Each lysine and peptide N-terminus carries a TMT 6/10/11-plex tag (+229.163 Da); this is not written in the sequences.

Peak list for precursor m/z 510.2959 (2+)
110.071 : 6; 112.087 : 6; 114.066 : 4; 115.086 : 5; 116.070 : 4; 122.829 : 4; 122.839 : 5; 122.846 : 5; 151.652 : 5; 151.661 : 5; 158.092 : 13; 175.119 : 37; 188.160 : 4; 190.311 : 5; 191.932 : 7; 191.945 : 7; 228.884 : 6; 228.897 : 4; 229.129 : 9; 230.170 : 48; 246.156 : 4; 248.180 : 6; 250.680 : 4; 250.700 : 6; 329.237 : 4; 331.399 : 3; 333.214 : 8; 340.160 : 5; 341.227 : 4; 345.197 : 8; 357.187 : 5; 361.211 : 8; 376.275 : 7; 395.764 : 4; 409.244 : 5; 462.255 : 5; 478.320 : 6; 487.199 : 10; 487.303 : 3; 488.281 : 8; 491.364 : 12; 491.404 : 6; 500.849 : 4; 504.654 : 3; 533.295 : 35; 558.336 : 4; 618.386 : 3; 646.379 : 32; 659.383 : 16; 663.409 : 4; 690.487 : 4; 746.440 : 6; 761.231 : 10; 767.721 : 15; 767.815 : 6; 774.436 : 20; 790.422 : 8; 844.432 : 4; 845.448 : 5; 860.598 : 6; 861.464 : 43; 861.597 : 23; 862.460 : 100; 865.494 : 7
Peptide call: MTALQAR [confident, 99%]
Mods: only the fixed ones
Elemental formula: C40[13C]4H79N12[15N]O12S
Explained intensity: 39%
Cleavages seen: 6 of 6
Neutral mass: 1018.577 Da
Residues the ladder does not order: none
Identified fragments: [(112.087, "imm. R-NH3"), (158.092, "y1-NH3"), (175.119, "y1"), (229.129, "y2-NH3"), (230.170, "whole tag"), (246.156, "y2"), (333.214, "a1"), (357.187, "y3-NH3"), (361.211, "b1"), (462.255, "b2"), (487.303, "y4"), (533.295, "b3"), (558.336, "y5"), (618.386, "a4"), (646.379, "b4"), (659.383, "y6"), (746.440, "a5"), (774.436, "b5")]

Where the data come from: Derived from Lacticaseibacillus rhamnosus. Sample conditions: strain: BS-Pro-8 (KCTC 15876BP); material: bacterial vesicles (extracellular vesicles and cell-derived vesicles, pooled); method: TMT 6-plex, nano-LC C18, Orbitrap Exploris 480; tmt channels: extracellular vesicles and cell-derived vesicles. The proteins underwent trypsin digestion. Peptide fragmentation: HCD.